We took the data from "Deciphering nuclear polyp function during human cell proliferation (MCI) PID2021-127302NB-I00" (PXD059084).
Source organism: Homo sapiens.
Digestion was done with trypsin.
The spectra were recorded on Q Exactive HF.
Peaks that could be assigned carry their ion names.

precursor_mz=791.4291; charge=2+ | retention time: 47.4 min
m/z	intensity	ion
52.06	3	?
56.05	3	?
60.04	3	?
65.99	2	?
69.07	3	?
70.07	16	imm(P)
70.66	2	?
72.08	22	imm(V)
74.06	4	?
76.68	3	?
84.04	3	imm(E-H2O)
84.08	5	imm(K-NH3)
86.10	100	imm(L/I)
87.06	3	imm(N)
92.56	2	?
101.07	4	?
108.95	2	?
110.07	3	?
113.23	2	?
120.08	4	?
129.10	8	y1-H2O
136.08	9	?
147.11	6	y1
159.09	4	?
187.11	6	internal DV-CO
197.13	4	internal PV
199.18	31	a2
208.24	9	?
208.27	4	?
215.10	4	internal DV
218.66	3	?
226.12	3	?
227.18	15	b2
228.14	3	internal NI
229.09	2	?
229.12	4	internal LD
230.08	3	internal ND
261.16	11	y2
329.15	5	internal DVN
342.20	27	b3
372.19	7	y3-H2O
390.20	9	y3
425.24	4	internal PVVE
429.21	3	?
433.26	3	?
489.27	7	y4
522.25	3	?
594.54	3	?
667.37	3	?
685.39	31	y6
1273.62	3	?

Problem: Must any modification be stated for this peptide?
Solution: No, nothing to report.

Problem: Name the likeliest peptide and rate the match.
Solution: ILDVNDNIPVVENK
Probability correct: 99%

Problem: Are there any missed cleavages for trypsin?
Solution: No.